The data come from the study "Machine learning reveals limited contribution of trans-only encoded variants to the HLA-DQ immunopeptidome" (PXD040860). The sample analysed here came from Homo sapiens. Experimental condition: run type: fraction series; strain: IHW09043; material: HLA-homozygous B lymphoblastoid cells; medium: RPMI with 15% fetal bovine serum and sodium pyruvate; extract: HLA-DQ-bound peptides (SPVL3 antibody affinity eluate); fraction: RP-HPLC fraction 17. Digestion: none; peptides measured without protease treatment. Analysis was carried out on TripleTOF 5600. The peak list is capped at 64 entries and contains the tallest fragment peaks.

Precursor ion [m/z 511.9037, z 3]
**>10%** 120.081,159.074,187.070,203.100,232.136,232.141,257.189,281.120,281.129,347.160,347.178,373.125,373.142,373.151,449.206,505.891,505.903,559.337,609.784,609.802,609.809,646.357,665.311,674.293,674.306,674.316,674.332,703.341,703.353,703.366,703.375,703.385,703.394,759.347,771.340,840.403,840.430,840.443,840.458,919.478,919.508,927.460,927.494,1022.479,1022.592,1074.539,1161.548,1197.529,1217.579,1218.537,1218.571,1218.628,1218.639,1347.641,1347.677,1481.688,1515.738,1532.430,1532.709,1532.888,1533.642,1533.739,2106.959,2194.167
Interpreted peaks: 232.141 is y2 +GR, 347.160 is y3 +D, 559.337 is y5 +VI, 646.357 is y6 +S, 703.375 is y7 +G, 840.430 is y8 +H, 927.460 is y9 +S, 1074.539 is y10 +F, 1161.548 is y11 +S, 1218.571 is y12 +G, 609.802 is y12^2, 1347.641 is y13 +E, 674.316 is y13^2, 187.070 is b2 +GE, 373.142 is b4 +EG, 665.311 is y13-H2O^2, 159.074 is a2, 505.903 is prec-H2O^3, 120.081 is imm(F)
Matches:
1. GEEGSFSHGSVIDGR (confidence 99%)
Chemical formula: C63H96N20O25
Theoretical neutral mass: 1532.6855 Da
Precursor error: +2.4 ppm
Explained intensity: 38%
Cleavages seen: 11 of 14
Organism: Homo sapiens
Measured neutral mass: 1532.689 Da
Residues the ladder does not order: G1-E2, V11-I12, G14-R15